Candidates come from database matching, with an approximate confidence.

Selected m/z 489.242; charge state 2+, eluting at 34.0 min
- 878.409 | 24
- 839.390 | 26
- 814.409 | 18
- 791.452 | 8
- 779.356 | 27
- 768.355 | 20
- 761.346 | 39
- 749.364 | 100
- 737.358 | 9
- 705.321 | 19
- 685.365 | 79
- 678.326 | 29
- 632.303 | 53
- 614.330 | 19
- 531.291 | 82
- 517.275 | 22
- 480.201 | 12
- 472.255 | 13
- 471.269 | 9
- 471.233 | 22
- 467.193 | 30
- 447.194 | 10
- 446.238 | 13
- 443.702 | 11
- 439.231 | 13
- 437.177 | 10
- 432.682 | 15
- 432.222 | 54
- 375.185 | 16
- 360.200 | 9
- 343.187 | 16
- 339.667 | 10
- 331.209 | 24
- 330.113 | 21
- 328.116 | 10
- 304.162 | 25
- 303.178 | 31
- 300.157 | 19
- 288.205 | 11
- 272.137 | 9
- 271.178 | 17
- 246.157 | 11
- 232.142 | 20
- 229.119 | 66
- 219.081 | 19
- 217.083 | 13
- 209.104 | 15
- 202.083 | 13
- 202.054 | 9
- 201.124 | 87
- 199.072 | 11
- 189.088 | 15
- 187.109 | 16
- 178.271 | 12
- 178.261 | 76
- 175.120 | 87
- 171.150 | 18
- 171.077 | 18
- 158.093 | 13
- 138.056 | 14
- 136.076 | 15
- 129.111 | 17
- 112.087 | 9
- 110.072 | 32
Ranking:
- VEAM(+15.99)VEAGR [99%]
Intensity explained: 50% | Bond coverage: 8 of 8 | From protein: Probable acriflavin resistance protein (Transporter protein) (RHE_CH03299, Q2K523) | Species: Rhizobium etli | Residues whose order the peaks leave open: none
Matched peaks: 175.120 is y1 | 232.142 is y2 | 303.178 is y3 | 432.222 is y4 | 531.291 is y5 | 678.326 is y6 | 339.667 is y6(2+) | 749.364 is y7 | 375.185 is y7(2+) | 878.409 is y8 | 229.119 is b2 | 300.157 is b3 | 447.194 is b4 | 158.093 is y1-17 | 614.330 is y6-64 | 685.365 is y7-64 | 343.187 is y7-64(2+) | 814.409 is y8-64 | 201.124 is a2 | 219.081 is internal-AM(+15.99) | 112.087 is imm(R-17)

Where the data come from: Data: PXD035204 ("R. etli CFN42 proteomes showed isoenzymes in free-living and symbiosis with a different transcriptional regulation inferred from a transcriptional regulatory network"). The specimen is from Rhizobium etli CFN 42. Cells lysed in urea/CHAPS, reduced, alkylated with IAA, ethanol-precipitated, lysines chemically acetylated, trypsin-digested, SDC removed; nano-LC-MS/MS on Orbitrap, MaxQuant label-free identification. Sample conditions: strain: CFN42; material: bacteroids from root nodules; setting: symbiosis with Phaseolus vulgaris; time: 18 days post-inoculation. The protein sample was treated with trypsin for digestion. Peptides were fragmented with HCD and the spectra were recorded on LTQ.